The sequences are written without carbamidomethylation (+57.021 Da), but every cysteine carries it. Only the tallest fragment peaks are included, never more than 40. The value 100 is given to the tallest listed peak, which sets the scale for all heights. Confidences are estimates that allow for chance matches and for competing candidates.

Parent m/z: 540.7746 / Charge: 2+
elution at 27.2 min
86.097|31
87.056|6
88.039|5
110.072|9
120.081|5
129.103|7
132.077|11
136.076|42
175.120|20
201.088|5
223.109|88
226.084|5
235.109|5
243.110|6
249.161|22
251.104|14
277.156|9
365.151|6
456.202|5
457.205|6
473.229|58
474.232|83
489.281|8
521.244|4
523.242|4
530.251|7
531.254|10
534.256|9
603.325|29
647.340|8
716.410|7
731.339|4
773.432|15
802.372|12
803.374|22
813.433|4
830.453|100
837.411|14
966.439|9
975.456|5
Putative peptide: SYGGINTNVR (prob. 99%)
Elemental formula: C45H73N15O16
Monoisotopic mass: 1079.5360 Da
Bonds covered: 6 of 9
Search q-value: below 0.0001
Order not fixed by the main ion series: S1-Y2, T7-V9
Peak annotations:
175.120: y1 +R
489.281: y4 +TNV
603.325: y5 +N
716.410: y6 +I
773.432: y7 +G
830.453: y8 +G
251.104: b2 +SY
365.151: b4 +GG
813.433: y8-17
223.109: a2
86.097: imm(L/I)
87.056: imm(N)
136.076: imm(Y)

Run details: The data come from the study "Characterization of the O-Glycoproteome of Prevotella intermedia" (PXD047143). Taxonomy: Prevotella intermedia ATCC 25611 = DSM 20706. Conditions of this sample: strain: ATCC 25611. The proteins underwent trypsin digestion. MS/MS acquired on Orbitrap Fusion Lumos.